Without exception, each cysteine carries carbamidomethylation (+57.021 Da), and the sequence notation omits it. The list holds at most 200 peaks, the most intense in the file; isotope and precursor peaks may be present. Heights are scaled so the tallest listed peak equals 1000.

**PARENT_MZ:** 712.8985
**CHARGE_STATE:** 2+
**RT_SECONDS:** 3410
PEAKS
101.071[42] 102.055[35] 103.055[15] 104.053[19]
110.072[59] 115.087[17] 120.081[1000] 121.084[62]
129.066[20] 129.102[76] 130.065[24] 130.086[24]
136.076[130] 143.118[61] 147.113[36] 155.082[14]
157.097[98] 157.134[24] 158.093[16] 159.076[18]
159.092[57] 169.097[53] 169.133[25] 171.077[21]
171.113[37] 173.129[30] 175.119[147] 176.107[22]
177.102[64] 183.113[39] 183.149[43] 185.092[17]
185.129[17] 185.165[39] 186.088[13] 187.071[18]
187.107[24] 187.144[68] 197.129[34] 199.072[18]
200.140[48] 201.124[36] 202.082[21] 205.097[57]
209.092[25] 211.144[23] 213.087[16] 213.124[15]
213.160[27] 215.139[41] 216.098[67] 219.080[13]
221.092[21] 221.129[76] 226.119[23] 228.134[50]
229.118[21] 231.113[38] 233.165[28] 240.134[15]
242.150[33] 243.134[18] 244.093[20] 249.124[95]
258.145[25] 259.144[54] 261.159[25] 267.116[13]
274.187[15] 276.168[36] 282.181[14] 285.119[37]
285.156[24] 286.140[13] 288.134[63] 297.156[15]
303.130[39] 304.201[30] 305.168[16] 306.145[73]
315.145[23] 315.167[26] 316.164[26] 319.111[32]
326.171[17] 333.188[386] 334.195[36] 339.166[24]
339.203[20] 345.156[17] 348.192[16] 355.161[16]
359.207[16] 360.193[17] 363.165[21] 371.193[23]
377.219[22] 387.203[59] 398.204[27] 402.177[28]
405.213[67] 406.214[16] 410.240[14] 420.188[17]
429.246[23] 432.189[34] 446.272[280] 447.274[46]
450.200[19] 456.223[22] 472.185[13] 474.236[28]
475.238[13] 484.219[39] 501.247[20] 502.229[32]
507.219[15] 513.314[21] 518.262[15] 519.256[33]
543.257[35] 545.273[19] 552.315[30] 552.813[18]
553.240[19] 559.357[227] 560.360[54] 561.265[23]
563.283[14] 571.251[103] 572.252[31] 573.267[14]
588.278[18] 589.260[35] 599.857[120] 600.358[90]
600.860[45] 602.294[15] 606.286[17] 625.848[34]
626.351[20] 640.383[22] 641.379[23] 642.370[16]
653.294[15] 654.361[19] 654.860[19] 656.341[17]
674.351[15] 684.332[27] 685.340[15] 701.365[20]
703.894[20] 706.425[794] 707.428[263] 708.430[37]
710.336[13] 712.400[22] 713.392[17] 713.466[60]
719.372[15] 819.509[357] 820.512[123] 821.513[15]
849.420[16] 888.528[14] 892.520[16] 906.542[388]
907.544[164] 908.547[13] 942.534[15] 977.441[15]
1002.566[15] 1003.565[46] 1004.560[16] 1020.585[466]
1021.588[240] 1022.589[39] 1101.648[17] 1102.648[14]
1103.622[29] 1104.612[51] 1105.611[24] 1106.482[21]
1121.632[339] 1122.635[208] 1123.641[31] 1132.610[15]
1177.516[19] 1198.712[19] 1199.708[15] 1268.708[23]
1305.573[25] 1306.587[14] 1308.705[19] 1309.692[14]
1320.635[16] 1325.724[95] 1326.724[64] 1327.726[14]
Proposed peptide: VGFTNSIFIIGTR - very strong
Modified residues: none
Elemental formula: C66H105N17O18
Theoretical neutral mass: 1423.7823 Da
Precursor error: +0.1 ppm
Explained intensity: 73%
Bond coverage: 12 of 12
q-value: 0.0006
Neutral mass: 1423.782 Da
Peptide ends: one end was not made by the enzyme
Peak labels: 120.081 Imm-F; 121.084 Imm-F M+1; 129.102 a2; 143.118 int(IG-28); 157.097 b2; 158.093 y1-17; 159.076 int(GT); 171.113 int(IG); 173.129 int(SI-28); 175.119 y1; 177.102 int(GF-28); 183.113 int(SI-18); 201.124 int(SI); 202.082 int(NS); 205.097 int(GF); 216.098 int(TN); 221.129 int(FT-28); 231.113 int(FT-18); 233.165 int(IF-28); 249.124 int(FT); 261.159 int(IF); 276.168 y2; 285.119 int(TNS-18); 288.134 int(GFT-18); 297.156 int(NSI-18); 303.130 int(TNS); 306.145 int(GFT); 315.167 int(NSI); 316.164 y3-17; 333.188 y3; 334.195 y3 M+1; 345.156 int(FTN-18); 348.192 int(SIF); 363.165 int(FTN); 377.219 a4; 387.203 b4-18; 405.213 b4; 406.214 b4 M+1; 420.188 int(GFTN); 429.246 y4-17; 446.272 y4; 447.274 y4 M+1; 450.200 int(FTNS); 501.247 b5-18; 502.229 b5-17; 519.256 b5; 552.315 y10-18^2; 552.813 y10-18^2 M+1; 559.357 y5; 560.360 y5 M+1; 588.278 b6-18; 589.260 b6-17; 606.286 b6; 625.848 y11-18^2; 626.351 y11-18^2 M+1; 654.361 y12-18^2; 654.860 y12-18^2 M+1; 701.365 b7-18; 703.894 prec-18^2; 706.425 y6; 707.428 y6 M+1; 708.430 y6 M+2; 719.372 b7; 819.509 y7; 820.512 y7 M+1; 821.513 y7 M+2; 849.420 b8-17; 888.528 y8-18; 906.542 y8; 907.544 y8 M+1; 908.547 y8 M+2; 1002.566 y9-18; 1003.565 y9-17; 1004.560 y9-17 M+1; 1020.585 y9; 1021.588 y9 M+1; 1022.589 y9 M+2; 1103.622 y10-18; 1104.612 y10-17; 1105.611 y10-17 M+1; 1121.632 y10; 1122.635 y10 M+1; 1123.641 y10 M+2; 1132.610 b11-17; 1268.708 y11; 1308.705 y12-17; 1325.724 y12; 1326.724 y12 M+1; 1327.726 y12 M+2

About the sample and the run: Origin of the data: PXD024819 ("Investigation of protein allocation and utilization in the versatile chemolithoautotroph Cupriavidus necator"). The biological source of the sample is Cupriavidus necator H16. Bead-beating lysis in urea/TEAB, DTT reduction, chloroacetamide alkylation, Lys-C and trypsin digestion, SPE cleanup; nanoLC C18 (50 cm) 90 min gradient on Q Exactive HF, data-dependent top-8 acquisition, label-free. Digested with trypsin. Instrument: Q Exactive HF, HCD.